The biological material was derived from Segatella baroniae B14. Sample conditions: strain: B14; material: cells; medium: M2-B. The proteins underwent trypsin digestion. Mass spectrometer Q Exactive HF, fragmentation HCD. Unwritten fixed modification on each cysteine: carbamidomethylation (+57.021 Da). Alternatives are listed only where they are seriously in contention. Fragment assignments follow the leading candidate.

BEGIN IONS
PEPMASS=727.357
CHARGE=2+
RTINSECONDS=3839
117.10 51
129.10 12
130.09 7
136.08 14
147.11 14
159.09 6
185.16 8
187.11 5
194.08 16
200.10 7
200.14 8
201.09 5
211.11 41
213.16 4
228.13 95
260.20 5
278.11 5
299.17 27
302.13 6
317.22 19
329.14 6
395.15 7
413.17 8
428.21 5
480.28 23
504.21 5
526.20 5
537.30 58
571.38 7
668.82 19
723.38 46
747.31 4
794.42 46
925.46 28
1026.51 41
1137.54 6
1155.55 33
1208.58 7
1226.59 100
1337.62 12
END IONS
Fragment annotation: 147.11 y1 +K | 260.20 y2 +L | 317.22 y3 +G | 480.28 y4 +Y | 537.30 y5 +G | 723.38 y6 +W | 794.42 y7 +A | 925.46 y8 +M | 1026.51 y9 +T | 1155.55 y10 +E | 1226.59 y11 +A | 228.13 b2 +VQ | 299.17 b3 +A | 428.21 b4 +E | 129.10 y1-H2O | 130.09 y1-NH3 | 1137.54 y10-H2O | 1208.58 y11-H2O | 1337.62 y12-NH3 | 668.82 y12-H2O++ | 211.11 b2-NH3 | 200.14 a2 | 200.10 int QA | 201.09 int AE | 278.11 int GYG | 302.13 int AET | 329.14 int QAE | 136.08 Imm-Y | 159.09 Imm-W
Putative IDs:
- VQAETMAWGYGLK - 0.99
PTMs: none
Calculated mass: 1452.7071 Da
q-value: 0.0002
From protein: Carbohydrate binding family 6 (PBR_2262, D7SFG7)
Location: 316-328
Stretches of unproven order: V1-Q2